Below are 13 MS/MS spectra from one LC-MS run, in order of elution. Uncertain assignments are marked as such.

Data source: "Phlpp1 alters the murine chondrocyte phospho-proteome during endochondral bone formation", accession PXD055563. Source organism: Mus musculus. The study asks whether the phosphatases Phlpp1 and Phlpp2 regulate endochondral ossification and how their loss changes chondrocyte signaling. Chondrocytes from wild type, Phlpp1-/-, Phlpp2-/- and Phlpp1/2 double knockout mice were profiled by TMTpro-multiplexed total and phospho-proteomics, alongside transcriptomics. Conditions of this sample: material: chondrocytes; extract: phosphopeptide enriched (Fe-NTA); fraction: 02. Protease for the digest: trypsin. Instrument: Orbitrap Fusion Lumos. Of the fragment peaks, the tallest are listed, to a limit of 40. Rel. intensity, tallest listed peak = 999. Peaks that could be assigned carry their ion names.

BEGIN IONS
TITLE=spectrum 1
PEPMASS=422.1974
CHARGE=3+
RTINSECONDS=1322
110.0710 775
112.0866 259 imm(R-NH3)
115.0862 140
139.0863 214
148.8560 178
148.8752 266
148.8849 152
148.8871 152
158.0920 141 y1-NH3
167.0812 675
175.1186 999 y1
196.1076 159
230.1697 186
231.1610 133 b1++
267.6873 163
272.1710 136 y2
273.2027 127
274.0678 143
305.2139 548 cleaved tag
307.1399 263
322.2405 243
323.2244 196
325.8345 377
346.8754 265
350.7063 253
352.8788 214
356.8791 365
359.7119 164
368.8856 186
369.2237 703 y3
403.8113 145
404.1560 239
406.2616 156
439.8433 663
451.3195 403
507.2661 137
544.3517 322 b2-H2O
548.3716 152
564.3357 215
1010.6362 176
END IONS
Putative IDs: {"(tmtpro)-RTS(ph)S(ph)PPR": 0.45, "(tmtpro)-RT(ph)SS(ph)PPR": 0.45, "(tmtpro)-RT(ph)S(ph)SPPR": 0.05}
Positional isomers that this scan does not fully resolve.
Source protein: Serine/arginine repetitive matrix protein 1 (Srrm1, Q52KI8)
Measured neutral mass: 1263.570 Da

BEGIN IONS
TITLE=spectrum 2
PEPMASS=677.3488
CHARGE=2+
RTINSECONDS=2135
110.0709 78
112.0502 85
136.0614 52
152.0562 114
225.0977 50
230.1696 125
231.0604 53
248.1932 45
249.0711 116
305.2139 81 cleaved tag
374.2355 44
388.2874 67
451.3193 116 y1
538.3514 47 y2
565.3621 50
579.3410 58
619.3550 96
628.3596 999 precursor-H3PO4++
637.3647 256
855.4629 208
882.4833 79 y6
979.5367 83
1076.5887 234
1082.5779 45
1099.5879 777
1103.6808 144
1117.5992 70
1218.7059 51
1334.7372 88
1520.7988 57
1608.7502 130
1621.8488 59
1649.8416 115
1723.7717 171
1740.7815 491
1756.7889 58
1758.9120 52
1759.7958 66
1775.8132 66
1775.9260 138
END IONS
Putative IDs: {"(tmtpro)-S(ph)GSEASK(tmtpro)": 0.95}
Calculated mass: 1352.6834 Da
Source protein: Cyclin-dependent kinase 13 (Cdk13, Q69ZA1)
Measured neutral mass: 1352.683 Da

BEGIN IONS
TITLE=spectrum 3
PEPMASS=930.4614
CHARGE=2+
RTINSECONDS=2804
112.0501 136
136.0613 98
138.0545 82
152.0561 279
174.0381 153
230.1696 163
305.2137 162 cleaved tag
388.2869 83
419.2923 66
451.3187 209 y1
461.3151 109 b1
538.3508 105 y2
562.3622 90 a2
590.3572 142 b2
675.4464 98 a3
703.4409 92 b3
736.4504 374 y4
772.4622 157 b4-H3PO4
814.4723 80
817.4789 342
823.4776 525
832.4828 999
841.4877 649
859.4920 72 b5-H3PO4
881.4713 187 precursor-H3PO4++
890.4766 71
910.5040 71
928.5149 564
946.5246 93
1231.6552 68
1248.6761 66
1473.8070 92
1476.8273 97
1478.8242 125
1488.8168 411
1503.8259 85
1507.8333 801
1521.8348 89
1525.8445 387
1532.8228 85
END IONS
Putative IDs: {"(tmtpro)-REIS(ph)SS(ph)PTSK(tmtpro)": 0.45, "(tmtpro)-REISS(ph)S(ph)PTSK(tmtpro)": 0.35, "(tmtpro)-REIS(ph)S(ph)SPTSK(tmtpro)": 0.10}
Positional isomers that this scan does not fully resolve.
Source protein: Serine/arginine repetitive matrix protein 2 (Srrm2, Q8BTI8)
Measured neutral mass: 1858.908 Da

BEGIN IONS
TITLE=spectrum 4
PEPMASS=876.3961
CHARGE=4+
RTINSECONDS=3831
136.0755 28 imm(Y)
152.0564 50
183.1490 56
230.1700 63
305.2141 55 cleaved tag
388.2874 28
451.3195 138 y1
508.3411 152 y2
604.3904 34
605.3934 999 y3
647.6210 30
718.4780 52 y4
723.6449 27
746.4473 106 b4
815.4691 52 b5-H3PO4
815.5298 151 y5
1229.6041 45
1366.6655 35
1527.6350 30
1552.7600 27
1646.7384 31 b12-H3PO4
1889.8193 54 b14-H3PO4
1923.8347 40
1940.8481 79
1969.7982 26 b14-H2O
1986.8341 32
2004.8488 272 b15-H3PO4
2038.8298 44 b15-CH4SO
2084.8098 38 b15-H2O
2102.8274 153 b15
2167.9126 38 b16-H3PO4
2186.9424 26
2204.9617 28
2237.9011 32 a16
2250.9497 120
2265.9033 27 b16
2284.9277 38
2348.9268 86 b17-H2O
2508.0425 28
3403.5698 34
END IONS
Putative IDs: {"(tmtpro)-GRLDS(ph)SEM(ox)DHSENEDYTM(ox)SSPLPGK(tmtpro)": 0.40, "(tmtpro)-GRLDSSEM(ox)DHS(ph)ENEDYTM(ox)SSPLPGK(tmtpro)": 0.35, "(tmtpro)-GRLDSS(ph)EM(ox)DHSENEDYTM(ox)SSPLPGK(tmtpro)": 0.15}
Positional isomers that this scan does not fully resolve.
Source protein: Sister chromatid cohesion protein PDS5 homolog B (Pds5b, Q4VA53)
Measured neutral mass: 3501.555 Da

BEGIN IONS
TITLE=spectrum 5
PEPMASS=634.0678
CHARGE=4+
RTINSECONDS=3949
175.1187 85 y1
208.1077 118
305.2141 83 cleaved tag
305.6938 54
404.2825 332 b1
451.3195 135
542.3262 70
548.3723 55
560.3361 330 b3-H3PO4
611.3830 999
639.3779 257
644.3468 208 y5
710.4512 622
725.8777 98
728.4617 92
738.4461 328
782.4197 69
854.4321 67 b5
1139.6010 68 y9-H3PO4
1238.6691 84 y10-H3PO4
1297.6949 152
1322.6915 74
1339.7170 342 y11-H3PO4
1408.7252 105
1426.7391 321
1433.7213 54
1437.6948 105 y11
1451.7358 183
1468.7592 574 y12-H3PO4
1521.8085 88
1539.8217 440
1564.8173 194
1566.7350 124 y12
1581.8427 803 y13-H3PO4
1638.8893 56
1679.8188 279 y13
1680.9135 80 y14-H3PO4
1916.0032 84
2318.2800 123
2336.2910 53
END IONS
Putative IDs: {"(tmtpro)-VSS(ph)PVLETVQQRT(ph)PSRER": 0.75, "(tmtpro)-VS(ph)SPVLETVQQRT(ph)PSRER": 0.15}
Positional isomers that this scan does not fully resolve.
Source protein: Serine/arginine repetitive matrix protein 2 (Srrm2, Q8BTI8)
Measured neutral mass: 2532.242 Da

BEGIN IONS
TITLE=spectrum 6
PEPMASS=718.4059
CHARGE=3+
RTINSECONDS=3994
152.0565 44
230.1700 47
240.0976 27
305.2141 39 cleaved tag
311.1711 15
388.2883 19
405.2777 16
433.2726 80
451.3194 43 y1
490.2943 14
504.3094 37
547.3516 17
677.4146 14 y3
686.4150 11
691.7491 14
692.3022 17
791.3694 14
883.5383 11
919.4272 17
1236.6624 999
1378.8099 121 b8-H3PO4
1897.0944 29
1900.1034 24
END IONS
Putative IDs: {"(tmtpro)-VTDGISK(tmtpro)S(ph)PEK(tmtpro)": 0.45, "(tmtpro)-VTDGIS(ph)K(tmtpro)SPEK(tmtpro)": 0.10, "none of these": 0.45}
Positional isomers that this scan does not fully resolve.
Measured neutral mass: 2152.196 Da

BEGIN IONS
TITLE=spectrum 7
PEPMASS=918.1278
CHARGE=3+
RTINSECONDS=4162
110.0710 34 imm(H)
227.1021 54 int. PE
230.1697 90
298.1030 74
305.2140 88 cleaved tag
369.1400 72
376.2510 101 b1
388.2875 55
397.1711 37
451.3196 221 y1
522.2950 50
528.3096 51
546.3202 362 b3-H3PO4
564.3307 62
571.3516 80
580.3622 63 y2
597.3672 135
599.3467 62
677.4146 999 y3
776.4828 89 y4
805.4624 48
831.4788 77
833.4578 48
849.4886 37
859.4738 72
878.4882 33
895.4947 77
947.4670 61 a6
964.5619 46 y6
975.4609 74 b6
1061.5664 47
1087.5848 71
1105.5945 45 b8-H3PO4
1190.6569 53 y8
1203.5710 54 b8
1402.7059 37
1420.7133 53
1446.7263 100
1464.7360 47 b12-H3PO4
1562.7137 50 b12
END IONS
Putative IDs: {"(tmtpro)-ATS(ph)PPHLDGTSNPESTVPEK(tmtpro)": 0.70, "(tmtpro)-ATSPPHLDGT(ph)SNPESTVPEK(tmtpro)": 0.10, "(tmtpro)-ATSPPHLDGTS(ph)NPESTVPEK(tmtpro)": 0.10}
Positional isomers that this scan does not fully resolve.
Source protein: Protein PML (Pml, Q60953)
Measured neutral mass: 2751.362 Da

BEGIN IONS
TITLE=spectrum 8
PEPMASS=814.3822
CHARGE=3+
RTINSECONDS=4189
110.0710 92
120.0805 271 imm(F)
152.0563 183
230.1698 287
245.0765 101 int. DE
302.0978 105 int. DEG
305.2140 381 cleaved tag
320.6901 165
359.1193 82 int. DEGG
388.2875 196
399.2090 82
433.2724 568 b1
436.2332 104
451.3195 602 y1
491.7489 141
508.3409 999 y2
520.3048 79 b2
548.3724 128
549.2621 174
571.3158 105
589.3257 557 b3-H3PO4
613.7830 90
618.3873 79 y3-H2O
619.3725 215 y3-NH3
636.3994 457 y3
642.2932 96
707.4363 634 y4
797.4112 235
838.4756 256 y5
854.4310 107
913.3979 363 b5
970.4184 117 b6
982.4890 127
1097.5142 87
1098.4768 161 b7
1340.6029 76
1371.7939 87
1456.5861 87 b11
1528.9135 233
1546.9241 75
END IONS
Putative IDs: {"(tmtpro)-QSS(ph)PEGQDEGGFMAQGK(tmtpro)": 0.98}
Calculated mass: 2440.1227 Da
Source protein: Paxillin (Pxn, Q8VI36)
Measured neutral mass: 2440.125 Da

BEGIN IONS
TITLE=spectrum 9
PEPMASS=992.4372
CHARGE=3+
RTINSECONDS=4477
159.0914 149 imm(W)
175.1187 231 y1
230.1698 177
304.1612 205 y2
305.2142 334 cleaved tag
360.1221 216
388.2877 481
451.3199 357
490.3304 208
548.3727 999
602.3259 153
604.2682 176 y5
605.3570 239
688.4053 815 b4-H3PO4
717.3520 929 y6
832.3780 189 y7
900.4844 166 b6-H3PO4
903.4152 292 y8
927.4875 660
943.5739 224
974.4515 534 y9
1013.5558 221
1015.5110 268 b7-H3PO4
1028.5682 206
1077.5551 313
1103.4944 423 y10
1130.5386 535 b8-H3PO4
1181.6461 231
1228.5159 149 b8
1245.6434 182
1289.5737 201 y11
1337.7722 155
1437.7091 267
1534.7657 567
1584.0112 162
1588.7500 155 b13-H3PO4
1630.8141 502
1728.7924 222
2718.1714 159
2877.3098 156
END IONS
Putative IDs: {"(tmtpro)-RSAS(ph)PDDDLGSSNWEAADLGNEER": 0.85, "(tmtpro)-RS(ph)ASPDDDLGSSNWEAADLGNEER": 0.10}
Positional isomers that this scan does not fully resolve.
Calculated mass: 2974.2903 Da
Source protein: Small acidic protein (Smap, Q9R0P4)
Measured neutral mass: 2974.290 Da

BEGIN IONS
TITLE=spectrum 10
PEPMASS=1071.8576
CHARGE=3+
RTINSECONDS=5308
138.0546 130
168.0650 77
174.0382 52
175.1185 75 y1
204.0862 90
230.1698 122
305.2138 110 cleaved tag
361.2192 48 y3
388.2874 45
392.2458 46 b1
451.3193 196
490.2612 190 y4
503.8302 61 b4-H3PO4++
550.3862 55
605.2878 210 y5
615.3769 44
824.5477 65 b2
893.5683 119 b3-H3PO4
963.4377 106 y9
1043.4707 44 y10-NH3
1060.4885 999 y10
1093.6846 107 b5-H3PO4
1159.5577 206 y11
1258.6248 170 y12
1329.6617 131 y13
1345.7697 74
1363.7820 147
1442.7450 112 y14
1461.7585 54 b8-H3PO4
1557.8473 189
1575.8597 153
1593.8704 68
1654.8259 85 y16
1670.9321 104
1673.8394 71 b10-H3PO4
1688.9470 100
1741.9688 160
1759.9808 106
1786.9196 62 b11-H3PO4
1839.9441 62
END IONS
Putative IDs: {"(tmtpro)-SK(tmtpro)S(ph)ISS(ph)SNPDLAVVPGSVDDEVSR": 0.45, "(tmtpro)-SK(tmtpro)S(ph)ISSS(ph)NPDLAVVPGSVDDEVSR": 0.45}
Positional isomers that this scan does not fully resolve.
Measured neutral mass: 3212.551 Da

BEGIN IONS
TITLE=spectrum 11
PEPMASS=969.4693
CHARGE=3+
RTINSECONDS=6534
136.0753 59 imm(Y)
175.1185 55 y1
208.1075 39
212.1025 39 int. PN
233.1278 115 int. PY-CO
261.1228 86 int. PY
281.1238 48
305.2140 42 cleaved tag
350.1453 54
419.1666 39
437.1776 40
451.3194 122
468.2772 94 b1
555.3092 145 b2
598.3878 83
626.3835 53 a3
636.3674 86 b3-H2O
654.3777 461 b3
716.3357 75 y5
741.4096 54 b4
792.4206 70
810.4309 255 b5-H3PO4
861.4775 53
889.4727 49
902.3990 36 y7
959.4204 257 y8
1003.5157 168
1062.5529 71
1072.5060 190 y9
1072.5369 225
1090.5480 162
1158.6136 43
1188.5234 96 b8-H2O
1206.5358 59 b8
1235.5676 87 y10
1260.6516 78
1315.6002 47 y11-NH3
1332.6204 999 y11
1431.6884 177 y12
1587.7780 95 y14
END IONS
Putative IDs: {"(tmtpro)-YSVSS(ph)PNSLGVVPYLGGEQSYYR": 0.98}
Calculated mass: 2905.3860 Da
Source protein: Forkhead box protein C1 (Foxc1, Q61572)
Measured neutral mass: 2905.386 Da

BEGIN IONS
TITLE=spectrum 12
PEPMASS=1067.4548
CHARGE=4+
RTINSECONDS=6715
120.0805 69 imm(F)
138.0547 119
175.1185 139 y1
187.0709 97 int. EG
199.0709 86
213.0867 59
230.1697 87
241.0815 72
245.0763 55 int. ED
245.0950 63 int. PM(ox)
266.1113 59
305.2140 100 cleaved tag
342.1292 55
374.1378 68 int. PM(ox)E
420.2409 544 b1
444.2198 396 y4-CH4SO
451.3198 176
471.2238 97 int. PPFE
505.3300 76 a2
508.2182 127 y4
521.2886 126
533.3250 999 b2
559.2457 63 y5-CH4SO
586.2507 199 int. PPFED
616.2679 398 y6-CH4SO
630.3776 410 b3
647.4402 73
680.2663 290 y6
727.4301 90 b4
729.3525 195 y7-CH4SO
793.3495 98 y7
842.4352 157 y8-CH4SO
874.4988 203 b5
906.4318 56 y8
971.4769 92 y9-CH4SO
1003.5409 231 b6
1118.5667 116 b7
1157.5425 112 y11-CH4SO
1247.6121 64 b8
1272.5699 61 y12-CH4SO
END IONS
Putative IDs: {"(tmtpro)-DLPPFEDES(ph)EGLLGTEGPM(ox)EEEEDGEELIGDGM(ox)ER": 0.70, "(tmtpro)-DLPPFEDESEGLLGT(ph)EGPM(ox)EEEEDGEELIGDGM(ox)ER": 0.15}
Positional isomers that this scan does not fully resolve.
Source protein: DNA replication licensing factor MCM2 (Mcm2, P97310)
Measured neutral mass: 4265.790 Da

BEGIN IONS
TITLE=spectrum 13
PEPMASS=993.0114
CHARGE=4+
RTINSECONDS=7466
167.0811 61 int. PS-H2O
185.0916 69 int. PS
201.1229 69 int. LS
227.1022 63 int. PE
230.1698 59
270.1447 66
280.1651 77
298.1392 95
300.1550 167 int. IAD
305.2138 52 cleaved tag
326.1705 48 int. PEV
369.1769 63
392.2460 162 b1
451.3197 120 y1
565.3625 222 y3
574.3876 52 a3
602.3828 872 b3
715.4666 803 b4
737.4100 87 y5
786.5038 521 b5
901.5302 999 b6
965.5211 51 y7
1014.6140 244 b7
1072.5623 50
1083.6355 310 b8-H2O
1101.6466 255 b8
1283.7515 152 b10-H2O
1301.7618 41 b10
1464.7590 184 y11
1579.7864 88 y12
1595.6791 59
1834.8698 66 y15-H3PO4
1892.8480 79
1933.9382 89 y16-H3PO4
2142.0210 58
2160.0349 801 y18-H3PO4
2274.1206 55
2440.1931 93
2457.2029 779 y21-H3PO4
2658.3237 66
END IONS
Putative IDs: {"(tmtpro)-SPIIADLSLSLPSIPEVAS(ph)DDERVDEVGDGGK(tmtpro)": 0.95, "(tmtpro)-SPIIADLSLSLPS(ph)IPEVASDDERVDEVGDGGK(tmtpro)": 0.05}
Positional isomers that this scan does not fully resolve.
Calculated mass: 3968.0164 Da
Source protein: Rab11 family-interacting protein 1 (Rab11fip1, E9Q8L9)
Measured neutral mass: 3968.016 Da